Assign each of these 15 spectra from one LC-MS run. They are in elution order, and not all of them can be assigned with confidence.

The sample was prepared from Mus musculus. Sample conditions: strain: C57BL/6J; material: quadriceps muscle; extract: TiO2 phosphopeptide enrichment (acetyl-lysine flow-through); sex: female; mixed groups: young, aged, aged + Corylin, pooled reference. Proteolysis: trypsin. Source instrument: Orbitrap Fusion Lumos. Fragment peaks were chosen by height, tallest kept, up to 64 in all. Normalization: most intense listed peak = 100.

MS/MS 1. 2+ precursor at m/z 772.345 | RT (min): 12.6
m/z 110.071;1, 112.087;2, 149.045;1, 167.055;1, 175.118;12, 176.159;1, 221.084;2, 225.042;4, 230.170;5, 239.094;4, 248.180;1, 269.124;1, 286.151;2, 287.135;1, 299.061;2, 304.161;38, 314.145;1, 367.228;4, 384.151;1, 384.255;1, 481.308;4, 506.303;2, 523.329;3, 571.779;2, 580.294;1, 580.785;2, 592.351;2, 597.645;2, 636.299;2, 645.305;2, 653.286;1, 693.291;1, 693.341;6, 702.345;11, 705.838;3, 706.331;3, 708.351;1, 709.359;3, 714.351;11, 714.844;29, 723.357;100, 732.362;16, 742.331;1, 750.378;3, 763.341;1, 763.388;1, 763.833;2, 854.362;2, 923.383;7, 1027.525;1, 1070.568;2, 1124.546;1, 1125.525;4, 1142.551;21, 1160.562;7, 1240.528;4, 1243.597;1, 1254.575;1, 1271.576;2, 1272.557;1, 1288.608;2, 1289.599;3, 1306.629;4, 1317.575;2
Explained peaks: {"y1": 175.118, "y2": 304.161, "y5": 653.286, "y7": 854.362, "b1": 367.228, "b2": 523.329, "b8": 1240.528, "y2-H2O": 286.151, "y2-NH3": 287.135, "y8-H3PO4": 923.383, "b2-NH3": 506.303, "b3-H3PO4": 592.351, "b7-H3PO4": 1027.525, "b8-H3PO4": 1142.551, "b8-H3PO4++": 571.779, "b9-H3PO4++": 636.299, "prec-H3PO4++": 723.357, "prec-H2O++": 763.341, "prec-NH3++": 763.833, "Imm-H": 110.071, "Imm-R-NH3": 112.087, "cleaved tag": 230.170}
What it could be:
1. [TMT6plex]-HRS[Phospho]NSFSDER (prob. 95%)

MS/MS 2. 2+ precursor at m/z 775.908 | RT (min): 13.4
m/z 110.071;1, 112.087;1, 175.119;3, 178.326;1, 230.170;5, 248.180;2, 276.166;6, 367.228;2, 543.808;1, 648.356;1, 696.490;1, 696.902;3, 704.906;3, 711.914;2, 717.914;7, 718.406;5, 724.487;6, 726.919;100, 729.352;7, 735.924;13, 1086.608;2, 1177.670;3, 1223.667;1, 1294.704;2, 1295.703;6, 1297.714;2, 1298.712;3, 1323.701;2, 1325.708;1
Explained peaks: {"y1": 175.119, "y2": 276.166, "b1": 367.228, "b2": 724.487, "y7-H3PO4": 729.352, "y8-H3PO4": 1086.608, "y8-H3PO4++": 543.808, "b7-H3PO4": 1177.670, "a2": 696.490, "prec-H3PO4++": 726.919, "Imm-H": 110.071, "Imm-R-NH3": 112.087, "cleaved tag": 230.170}
What it could be:
1. [TMT6plex]-HK[TMT6plex]PGS[Phospho]TETR (prob. 70%)
2. [TMT6plex]-HK[TMT6plex]PGST[Phospho]ETR (prob. 25%)
The fragments leave the site open.

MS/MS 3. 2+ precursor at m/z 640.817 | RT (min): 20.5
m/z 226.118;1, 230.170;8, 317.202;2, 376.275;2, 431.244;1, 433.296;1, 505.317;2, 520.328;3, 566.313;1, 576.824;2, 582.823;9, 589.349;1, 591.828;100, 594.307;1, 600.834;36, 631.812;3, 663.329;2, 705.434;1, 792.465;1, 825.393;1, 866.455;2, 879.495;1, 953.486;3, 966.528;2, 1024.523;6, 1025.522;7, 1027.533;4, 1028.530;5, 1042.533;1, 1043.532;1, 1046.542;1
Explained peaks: {"y1": 376.275, "y2": 433.296, "y3": 520.328, "b1": 317.202, "b3": 431.244, "b4": 594.307, "y4-H3PO4": 589.349, "y7-H3PO4": 866.455, "b5-H3PO4": 663.329, "a4": 566.313, "prec-H3PO4++": 591.828, "prec-H2O++": 631.812, "cleaved tag": 230.170}
What it could be:
1. [TMT6plex]-SGGYS[Phospho]SGK[TMT6plex] (prob. 98%)

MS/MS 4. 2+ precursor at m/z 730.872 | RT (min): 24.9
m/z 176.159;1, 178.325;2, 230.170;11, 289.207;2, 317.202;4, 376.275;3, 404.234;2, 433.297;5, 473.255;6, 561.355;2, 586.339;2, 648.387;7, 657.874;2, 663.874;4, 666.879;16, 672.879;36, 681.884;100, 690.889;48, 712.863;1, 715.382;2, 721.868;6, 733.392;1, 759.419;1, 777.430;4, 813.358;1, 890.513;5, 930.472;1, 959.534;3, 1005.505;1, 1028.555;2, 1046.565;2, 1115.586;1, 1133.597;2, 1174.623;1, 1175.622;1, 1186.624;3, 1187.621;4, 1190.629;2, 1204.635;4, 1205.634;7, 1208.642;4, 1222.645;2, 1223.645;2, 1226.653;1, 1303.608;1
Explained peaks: {"y1": 376.275, "y2": 433.297, "y3": 561.355, "y4": 648.387, "y5": 777.430, "y6": 890.513, "b1": 317.202, "b2": 404.234, "b5": 813.358, "y5-H2O": 759.419, "y7-H3PO4": 959.534, "y8-H3PO4": 1046.565, "b3-H3PO4": 473.255, "b4-H3PO4": 586.339, "b5-H3PO4": 715.382, "b7-H3PO4": 930.472, "a1": 289.207, "prec-H3PO4++": 681.884, "prec-H2O++": 721.868, "cleaved tag": 230.170}
What it could be:
1. [TMT6plex]-SSS[Phospho]LESQGK[TMT6plex] (prob. 98%)

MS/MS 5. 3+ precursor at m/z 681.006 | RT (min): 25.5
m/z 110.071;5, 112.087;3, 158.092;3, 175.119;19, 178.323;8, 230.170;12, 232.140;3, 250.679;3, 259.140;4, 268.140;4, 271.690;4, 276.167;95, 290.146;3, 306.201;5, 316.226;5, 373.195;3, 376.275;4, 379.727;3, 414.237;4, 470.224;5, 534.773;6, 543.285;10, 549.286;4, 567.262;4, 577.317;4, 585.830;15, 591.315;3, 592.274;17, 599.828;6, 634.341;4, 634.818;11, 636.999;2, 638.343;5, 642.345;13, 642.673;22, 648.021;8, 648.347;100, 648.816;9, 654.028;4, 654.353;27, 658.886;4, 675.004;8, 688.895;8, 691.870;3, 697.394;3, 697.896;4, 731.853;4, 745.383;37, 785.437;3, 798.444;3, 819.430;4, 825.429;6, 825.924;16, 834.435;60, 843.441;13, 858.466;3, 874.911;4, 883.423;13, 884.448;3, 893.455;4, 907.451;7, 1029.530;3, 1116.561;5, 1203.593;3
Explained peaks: {"y1": 175.119, "y2": 276.167, "y7": 745.383, "y7++": 373.195, "y8": 858.466, "y10": 1029.530, "y11": 1116.561, "y12": 1203.593, "b2++": 271.690, "b8++": 592.274, "b9++": 648.816, "b14++": 883.423, "y1-NH3": 158.092, "y2-NH3": 259.140, "y5-H2O": 543.285, "b3-H3PO4++": 306.201, "b5-H3PO4++": 414.237, "b9-H3PO4++": 599.828, "b11-H3PO4++": 691.870, "b11-H2O++": 731.853, "b14-H3PO4++": 834.435, "b14-NH3++": 874.911, "prec-H3PO4+++": 648.347, "prec-H2O+++": 675.004, "int(PSVAD)": 470.224, "Imm-R-NH3": 112.087, "cleaved tag": 230.170}
What it could be:
1. [TMT6plex]-RRS[Phospho]ESSGNLPSVADTR (prob. 70%)
2. [TMT6plex]-RRSES[Phospho]SGNLPSVADTR (prob. 25%)
The fragments leave the site open.

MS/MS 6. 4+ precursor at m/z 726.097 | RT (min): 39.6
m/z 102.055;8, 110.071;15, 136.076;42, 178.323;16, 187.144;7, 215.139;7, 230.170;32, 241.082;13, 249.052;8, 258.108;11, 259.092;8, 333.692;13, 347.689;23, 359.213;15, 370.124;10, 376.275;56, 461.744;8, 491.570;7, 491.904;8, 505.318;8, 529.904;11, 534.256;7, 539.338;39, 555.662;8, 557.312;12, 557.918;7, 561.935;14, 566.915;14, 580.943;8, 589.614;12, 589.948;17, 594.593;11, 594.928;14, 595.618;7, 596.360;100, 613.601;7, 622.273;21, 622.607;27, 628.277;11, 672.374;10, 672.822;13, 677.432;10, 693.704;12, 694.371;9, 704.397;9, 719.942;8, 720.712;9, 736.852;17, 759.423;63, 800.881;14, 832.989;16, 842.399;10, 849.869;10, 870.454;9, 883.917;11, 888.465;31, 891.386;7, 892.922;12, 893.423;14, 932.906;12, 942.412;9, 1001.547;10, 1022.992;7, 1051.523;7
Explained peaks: {"y1": 376.275, "y2": 539.338, "y3": 596.360, "y4": 759.423, "y5": 888.465, "y6": 1001.547, "b1": 359.213, "b3": 557.312, "b4": 694.371, "b4++": 347.689, "b6++": 461.744, "b7": 1051.523, "b12++": 849.869, "b12+++": 566.915, "y5-H2O": 870.454, "b10-H3PO4++": 672.822, "b11-H3PO4++": 736.852, "b12-H3PO4++": 800.881, "b13-H2O++": 891.386, "b14-NH3++": 942.412, "b16-H3PO4++": 1022.992, "int(TL-CO)": 187.144, "int(TL)": 215.139, "int(EE-H2O)": 241.082, "int(EE)": 259.092, "Imm-E": 102.055, "Imm-H": 110.071, "Imm-Y": 136.076, "cleaved tag": 230.170}
What it could be:
1. [TMT6plex]-EPTHVEES[Phospho]HSQQTTLEYGYK[TMT6plex] (prob. 55%)
2. [TMT6plex]-EPTHVEESHS[Phospho]QQTTLEYGYK[TMT6plex] (prob. 45%)
The fragments leave the site open.

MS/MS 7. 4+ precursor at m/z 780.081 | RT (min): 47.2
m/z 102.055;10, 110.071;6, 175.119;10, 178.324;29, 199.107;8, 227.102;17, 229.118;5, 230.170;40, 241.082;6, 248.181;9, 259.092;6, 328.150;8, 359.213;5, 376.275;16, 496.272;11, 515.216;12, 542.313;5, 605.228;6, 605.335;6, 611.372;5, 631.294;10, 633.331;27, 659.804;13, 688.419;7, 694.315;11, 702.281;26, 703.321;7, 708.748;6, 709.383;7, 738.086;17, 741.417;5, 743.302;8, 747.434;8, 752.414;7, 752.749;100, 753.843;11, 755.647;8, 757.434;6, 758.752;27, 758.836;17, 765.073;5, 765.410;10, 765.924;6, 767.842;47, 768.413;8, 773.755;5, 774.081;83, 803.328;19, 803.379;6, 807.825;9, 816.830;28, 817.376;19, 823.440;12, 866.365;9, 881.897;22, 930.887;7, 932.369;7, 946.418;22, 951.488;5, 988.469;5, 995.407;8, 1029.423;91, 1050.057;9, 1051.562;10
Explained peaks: {"y1": 175.119, "y5": 605.228, "y6": 702.281, "y7": 803.328, "y8": 932.369, "y9": 1029.423, "y9++": 515.216, "b1": 359.213, "b2": 496.272, "b3": 633.331, "b6": 988.469, "b12++": 816.830, "b13++": 866.365, "b14++": 930.887, "b15++": 995.407, "b9-H3PO4++": 631.294, "b10-H3PO4++": 659.804, "b11-H3PO4++": 703.321, "b11-H2O++": 743.302, "b12-H3PO4++": 767.842, "b12-H2O++": 807.825, "b13-H3PO4++": 817.376, "b14-H3PO4++": 881.897, "b15-H3PO4++": 946.418, "a3": 605.335, "int(TP)": 199.107, "int(PE)": 227.102, "int(EV)": 229.118, "int(EE-H2O)": 241.082, "int(EE)": 259.092, "int(PET)": 328.150, "Imm-E": 102.055, "Imm-H": 110.071, "cleaved tag": 230.170}
What it could be:
1. [TMT6plex]-EHHPEEGFS[Phospho]GSEVEEVPETPC[Methylthio]GSHR (prob. 95%)

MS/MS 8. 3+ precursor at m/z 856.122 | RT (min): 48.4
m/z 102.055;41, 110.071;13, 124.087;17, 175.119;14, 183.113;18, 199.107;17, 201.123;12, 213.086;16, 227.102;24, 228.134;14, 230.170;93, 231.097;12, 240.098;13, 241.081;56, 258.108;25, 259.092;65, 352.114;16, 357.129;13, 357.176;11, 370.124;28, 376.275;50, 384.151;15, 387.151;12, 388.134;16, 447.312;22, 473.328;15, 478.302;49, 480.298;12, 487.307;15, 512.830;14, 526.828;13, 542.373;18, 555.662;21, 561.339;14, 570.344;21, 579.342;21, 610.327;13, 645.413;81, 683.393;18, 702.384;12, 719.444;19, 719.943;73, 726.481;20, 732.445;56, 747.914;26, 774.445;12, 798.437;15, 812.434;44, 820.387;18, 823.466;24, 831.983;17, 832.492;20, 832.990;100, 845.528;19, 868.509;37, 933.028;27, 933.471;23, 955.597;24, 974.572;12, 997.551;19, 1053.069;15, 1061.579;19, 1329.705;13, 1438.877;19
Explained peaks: {"y1": 376.275, "y2": 447.312, "y4": 645.413, "y5": 732.445, "y6": 845.528, "y7": 974.572, "y10": 1329.705, "b5-H3PO4": 955.597, "b5-H3PO4++": 478.302, "b6-H3PO4++": 526.828, "b7-H3PO4++": 570.344, "b7-H2O++": 610.327, "b9-H3PO4++": 683.393, "b10-H3PO4++": 747.914, "b11-H3PO4++": 812.434, "prec-H3PO4+++": 823.466, "int(SPTA)": 357.176, "int(EEE-H2O)": 370.124, "int(EEE)": 388.134, "Imm-E": 102.055, "cleaved tag": 230.170}
What it could be:
1. [TMT6plex]-K[TMT6plex]LEGS[Phospho]PSPEEELSPTAK[TMT6plex] (prob. 98%)

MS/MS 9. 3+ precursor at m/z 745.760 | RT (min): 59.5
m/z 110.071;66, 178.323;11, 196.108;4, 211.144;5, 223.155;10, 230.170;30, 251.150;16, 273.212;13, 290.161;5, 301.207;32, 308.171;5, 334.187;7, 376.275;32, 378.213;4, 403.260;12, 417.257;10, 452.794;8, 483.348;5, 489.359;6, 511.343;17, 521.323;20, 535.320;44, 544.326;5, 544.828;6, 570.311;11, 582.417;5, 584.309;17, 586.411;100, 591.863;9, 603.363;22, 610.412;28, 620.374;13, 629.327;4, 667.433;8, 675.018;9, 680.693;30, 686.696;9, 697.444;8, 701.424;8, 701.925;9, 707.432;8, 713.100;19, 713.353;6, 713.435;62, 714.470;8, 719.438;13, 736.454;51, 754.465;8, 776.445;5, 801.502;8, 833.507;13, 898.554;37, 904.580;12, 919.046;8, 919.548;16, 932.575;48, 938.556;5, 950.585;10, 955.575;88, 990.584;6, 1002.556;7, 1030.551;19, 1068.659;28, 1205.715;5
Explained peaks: {"y1": 376.275, "y2": 489.359, "y3": 586.411, "y4": 714.470, "y5": 801.502, "y6": 898.554, "y7": 955.575, "y8": 1068.659, "y9": 1205.715, "y9++": 603.363, "y11++": 701.424, "b1": 301.207, "b3": 511.343, "b4": 610.412, "b5": 667.433, "b8": 1030.551, "b9++": 584.309, "y4-NH3": 697.444, "y7-NH3": 938.556, "y16-H3PO4++": 919.046, "b6-H3PO4": 736.454, "b7-H3PO4": 833.507, "b8-H3PO4": 932.575, "b9-H3PO4++": 535.320, "b10-H3PO4++": 591.863, "b11-H3PO4++": 620.374, "b14-H3PO4++": 776.445, "a1": 273.212, "a3": 483.348, "a4": 582.417, "a8": 1002.556, "prec-H3PO4+++": 713.100, "int(PL)": 211.144, "int(HL-CO)": 223.155, "int(HL)": 251.150, "int(HLG)": 308.171, "int(PVH)": 334.187, "Imm-H": 110.071, "cleaved tag": 230.170, "y11++ M+1": 701.925, "y16-H3PO4++ M+1": 919.548}
What it could be:
1. [TMT6plex]-APLVGS[Phospho]PVHLGPSQPLK[TMT6plex] (prob. 99%)

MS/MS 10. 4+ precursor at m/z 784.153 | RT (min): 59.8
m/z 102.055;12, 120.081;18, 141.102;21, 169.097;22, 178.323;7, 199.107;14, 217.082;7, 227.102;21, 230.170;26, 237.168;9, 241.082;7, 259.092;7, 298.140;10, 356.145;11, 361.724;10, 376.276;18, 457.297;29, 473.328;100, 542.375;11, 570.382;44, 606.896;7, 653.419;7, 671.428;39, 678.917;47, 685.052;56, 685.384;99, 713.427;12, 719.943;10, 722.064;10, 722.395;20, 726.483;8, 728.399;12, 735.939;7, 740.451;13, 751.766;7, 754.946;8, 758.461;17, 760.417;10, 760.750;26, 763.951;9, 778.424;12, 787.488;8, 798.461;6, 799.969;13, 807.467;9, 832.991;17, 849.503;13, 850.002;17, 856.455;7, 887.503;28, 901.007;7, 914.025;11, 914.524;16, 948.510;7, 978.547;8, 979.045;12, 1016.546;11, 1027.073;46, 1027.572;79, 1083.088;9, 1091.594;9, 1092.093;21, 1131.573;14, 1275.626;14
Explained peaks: {"y1": 376.276, "y2": 473.328, "y2++": 237.168, "y5": 787.488, "y8++": 678.917, "y11++": 856.455, "b3": 457.297, "b4": 570.382, "b5": 671.428, "b6": 758.461, "b7": 887.503, "b8": 1016.546, "b9": 1131.573, "b11": 1275.626, "y9-H3PO4++": 713.427, "y10-H3PO4++": 763.951, "y11-H3PO4++": 807.467, "b5-H2O": 653.419, "b6-H2O": 740.451, "Imm-E": 102.055, "Imm-F": 120.081, "cleaved tag": 230.170}
What it could be:
1. [TMT6plex]-GGLLTSEEDSGFSTS[Phospho]PK[TMT6plex]DNSLPK[TMT6plex] (prob. 98%)

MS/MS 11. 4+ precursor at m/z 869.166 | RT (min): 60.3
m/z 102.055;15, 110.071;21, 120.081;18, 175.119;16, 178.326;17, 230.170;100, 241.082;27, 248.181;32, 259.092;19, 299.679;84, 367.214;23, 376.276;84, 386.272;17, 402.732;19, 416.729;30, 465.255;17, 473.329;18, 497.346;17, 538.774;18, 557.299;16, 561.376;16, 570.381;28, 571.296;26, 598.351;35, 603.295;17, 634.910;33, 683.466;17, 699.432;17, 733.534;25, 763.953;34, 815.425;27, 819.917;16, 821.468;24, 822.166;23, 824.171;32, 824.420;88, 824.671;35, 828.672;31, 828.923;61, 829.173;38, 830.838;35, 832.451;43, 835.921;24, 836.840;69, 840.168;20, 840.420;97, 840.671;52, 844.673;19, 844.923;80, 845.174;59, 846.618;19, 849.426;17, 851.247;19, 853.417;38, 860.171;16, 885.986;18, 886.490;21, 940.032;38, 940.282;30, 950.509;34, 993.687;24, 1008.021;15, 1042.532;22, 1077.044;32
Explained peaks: {"y1": 376.276, "y2": 733.534, "y3": 846.618, "y4": 993.687, "y4++": 497.346, "y5++": 561.376, "y6++": 634.910, "y7++": 699.432, "y8++": 763.953, "y9++": 821.468, "y10++": 885.986, "y11++": 950.509, "y12++": 1008.021, "b1": 386.272, "b3": 598.351, "b3++": 299.679, "b5": 832.451, "b5++": 416.729, "b6++": 465.255, "b7++": 538.774, "b8++": 603.295, "y13-H3PO4++": 1042.532, "b5-NH3": 815.425, "prec-H3PO4++++": 844.673, "Imm-E": 102.055, "Imm-F": 120.081, "cleaved tag": 230.170, "y10++ M+1": 886.490}
What it could be:
1. [TMT6plex]-RPDYAPM[Oxidation]ESS[Phospho]DEEDEEFQFIK[TMT6plex]K[TMT6plex] (prob. 65%)
2. [TMT6plex]-RPDYAPM[Oxidation]ES[Phospho]SDEEDEEFQFIK[TMT6plex]K[TMT6plex] (prob. 30%)
The fragments leave the site open.

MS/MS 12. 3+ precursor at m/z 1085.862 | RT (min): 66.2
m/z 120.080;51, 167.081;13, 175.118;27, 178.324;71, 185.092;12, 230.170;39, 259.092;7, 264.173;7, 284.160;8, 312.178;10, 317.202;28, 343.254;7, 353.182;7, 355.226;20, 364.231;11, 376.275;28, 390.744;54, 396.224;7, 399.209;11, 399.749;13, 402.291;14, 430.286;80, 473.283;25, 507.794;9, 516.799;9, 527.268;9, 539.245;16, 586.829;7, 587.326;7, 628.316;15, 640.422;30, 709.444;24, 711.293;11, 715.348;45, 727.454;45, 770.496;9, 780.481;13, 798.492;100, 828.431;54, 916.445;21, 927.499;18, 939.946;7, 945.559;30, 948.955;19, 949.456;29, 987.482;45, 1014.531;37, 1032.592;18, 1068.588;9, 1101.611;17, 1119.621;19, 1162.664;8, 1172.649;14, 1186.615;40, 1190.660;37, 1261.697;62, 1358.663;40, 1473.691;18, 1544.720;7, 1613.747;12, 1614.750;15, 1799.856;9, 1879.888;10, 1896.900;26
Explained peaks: {"y1": 175.118, "y2": 312.178, "y3": 399.209, "y4": 527.268, "y5": 628.316, "y6": 715.348, "y7": 828.431, "y8": 927.499, "y9": 1014.531, "y11": 1186.615, "y13": 1358.663, "y14": 1473.691, "y15": 1544.720, "b1": 317.202, "b2": 430.286, "b4": 640.422, "b5": 727.454, "b6": 798.492, "b7": 945.559, "b8": 1032.592, "b9": 1119.621, "b10": 1190.660, "b11": 1261.697, "y16-H3PO4": 1613.747, "y18-H3PO4": 1799.856, "y19-H3PO4": 1896.900, "y19-H3PO4++": 948.955, "b5-H2O": 709.444, "b6-H2O": 780.481, "b9-H2O": 1101.611, "b10-H2O": 1172.649, "b17-H2O": 1879.888, "a2": 402.291, "a6": 770.496, "a10": 1162.664, "int(PS-H2O)": 167.081, "int(PS)": 185.092, "int(PSV)": 284.160, "Imm-F": 120.080, "cleaved tag": 230.170, "y19-H3PO4++ M+1": 949.456, "y16-H3PO4 M+1": 1614.750}
What it could be:
1. [TMT6plex]-SIPLSAFSSAAPSVS[Phospho]ADGDTASVLSTQSHR (prob. 80%)
2. [TMT6plex]-SIPLSAFSSAAPS[Phospho]VSADGDTASVLSTQSHR (prob. 20%)
The fragments leave the site open.

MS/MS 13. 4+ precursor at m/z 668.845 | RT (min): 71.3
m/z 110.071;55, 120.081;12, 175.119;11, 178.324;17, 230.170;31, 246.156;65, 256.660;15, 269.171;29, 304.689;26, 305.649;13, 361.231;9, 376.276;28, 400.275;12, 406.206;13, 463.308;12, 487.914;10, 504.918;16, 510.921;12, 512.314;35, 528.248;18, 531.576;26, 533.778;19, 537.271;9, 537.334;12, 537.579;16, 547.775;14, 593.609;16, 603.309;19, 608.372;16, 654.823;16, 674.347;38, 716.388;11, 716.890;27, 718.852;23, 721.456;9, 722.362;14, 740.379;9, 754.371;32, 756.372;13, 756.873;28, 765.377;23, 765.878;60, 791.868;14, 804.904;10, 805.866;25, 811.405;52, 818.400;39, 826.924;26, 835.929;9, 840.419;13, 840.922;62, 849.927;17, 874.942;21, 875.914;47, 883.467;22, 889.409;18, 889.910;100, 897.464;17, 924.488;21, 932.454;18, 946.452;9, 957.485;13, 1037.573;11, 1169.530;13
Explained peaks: {"y1": 175.119, "y2": 246.156, "y5": 603.309, "y6": 674.347, "y7": 811.405, "y7++": 406.206, "y8": 924.488, "y9": 1037.573, "y13++": 740.379, "b2": 400.275, "b3": 537.334, "b3++": 269.171, "b4": 608.372, "b4++": 304.689, "b5": 721.456, "b5++": 361.231, "b7": 957.485, "b8++": 547.775, "b10++": 654.823, "b11++": 718.852, "b12++": 754.371, "b13++": 818.400, "b14++": 874.942, "y15-NH3++": 849.927, "Imm-H": 110.071, "cleaved tag": 230.170}
What it could be:
1. [TMT6plex]-VAHALC[Methylthio]SHVDQAQLLHALEDAR (prob. 99%)

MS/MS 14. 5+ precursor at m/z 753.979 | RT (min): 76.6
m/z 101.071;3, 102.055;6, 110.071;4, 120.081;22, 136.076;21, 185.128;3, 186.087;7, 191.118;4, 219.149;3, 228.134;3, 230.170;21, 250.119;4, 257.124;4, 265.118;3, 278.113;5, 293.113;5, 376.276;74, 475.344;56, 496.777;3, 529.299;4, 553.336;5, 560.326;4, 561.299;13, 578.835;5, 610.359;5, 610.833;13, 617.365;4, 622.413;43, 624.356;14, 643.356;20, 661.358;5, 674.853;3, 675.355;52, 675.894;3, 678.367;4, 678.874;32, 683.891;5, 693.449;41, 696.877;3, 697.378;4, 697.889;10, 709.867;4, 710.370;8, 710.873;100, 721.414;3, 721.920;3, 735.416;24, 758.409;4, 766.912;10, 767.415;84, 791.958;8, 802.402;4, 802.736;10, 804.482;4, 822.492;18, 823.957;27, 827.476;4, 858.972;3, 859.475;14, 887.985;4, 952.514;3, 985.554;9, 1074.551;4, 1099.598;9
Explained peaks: {"y1": 376.276, "y2": 475.344, "y3": 622.413, "y4": 693.449, "y5": 822.492, "y6": 985.554, "y7": 1099.598, "b4++": 496.777, "b5++": 561.299, "b6++": 610.833, "b7++": 675.355, "b8++": 710.873, "b9++": 767.415, "b10++": 823.957, "b11++": 859.475, "b12++": 887.985, "y5-H2O": 804.482, "b9-H2O++": 758.409, "int(AL)": 185.128, "int(GQ)": 186.087, "int(IN)": 228.134, "int(NY-CO)": 250.119, "int(AGQ)": 257.124, "int(YE-CO)": 265.118, "int(NY)": 278.113, "int(YE)": 293.113, "Imm-Q": 101.071, "Imm-E": 102.055, "Imm-F": 120.081, "Imm-Y": 136.076, "cleaved tag": 230.170}
What it could be:
1. [TMT6plex]-M[Oxidation]K[TMT6plex]EEEVEALLAGQEDSNGC[Methylthio]INYEAFVK[TMT6plex] (prob. 99%)

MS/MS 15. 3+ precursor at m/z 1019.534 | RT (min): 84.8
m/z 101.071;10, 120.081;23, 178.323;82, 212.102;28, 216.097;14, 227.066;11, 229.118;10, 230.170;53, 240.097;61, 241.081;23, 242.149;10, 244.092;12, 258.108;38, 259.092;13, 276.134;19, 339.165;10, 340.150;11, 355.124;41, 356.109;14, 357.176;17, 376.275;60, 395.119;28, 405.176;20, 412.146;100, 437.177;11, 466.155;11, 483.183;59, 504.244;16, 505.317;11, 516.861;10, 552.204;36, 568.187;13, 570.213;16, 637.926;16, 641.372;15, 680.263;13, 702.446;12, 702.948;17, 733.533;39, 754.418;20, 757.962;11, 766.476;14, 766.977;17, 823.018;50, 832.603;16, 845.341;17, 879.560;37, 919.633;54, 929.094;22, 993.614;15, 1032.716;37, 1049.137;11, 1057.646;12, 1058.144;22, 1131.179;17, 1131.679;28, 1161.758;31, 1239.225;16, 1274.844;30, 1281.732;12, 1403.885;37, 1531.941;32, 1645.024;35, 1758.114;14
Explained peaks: {"y1": 376.275, "y2": 733.533, "y3": 832.603, "y4": 919.633, "y5": 1032.716, "y5++": 516.861, "y6": 1161.758, "y7": 1274.844, "y7++": 637.926, "y8": 1403.885, "y8++": 702.446, "y9": 1531.941, "y9++": 766.476, "y10": 1645.024, "y10++": 823.018, "y11": 1758.114, "y11++": 879.560, "y12++": 929.094, "y13++": 993.614, "y14++": 1057.646, "y15++": 1131.179, "y9-NH3++": 757.962, "y14-NH3++": 1049.137, "b2-H3PO4": 240.097, "b3-H3PO4": 355.124, "b4-H3PO4": 412.146, "b5-H3PO4": 483.183, "b6-H3PO4": 570.213, "b8-H3PO4": 845.341, "int(SQ)": 216.097, "int(EV)": 229.118, "int(LQ)": 242.149, "int(QD)": 244.092, "int(QE)": 258.108, "int(QF)": 276.134, "int(QEV-H2O)": 339.165, "int(QEV)": 357.176, "int(FQE)": 405.176, "int(FQEV)": 504.244, "Imm-Q": 101.071, "Imm-F": 120.081, "cleaved tag": 230.170, "y8++ M+1": 702.948, "y9++ M+1": 766.977, "y14++ M+1": 1058.144, "y15++ M+1": 1131.679}
What it could be:
1. [Acetyl]-S[Phospho]QDGASQFQEVILQELELSVK[TMT6plex]K[TMT6plex] (prob. 75%)
2. [Acetyl]-SQDGAS[Phospho]QFQEVILQELELSVK[TMT6plex]K[TMT6plex] (prob. 25%)
The fragments leave the site open.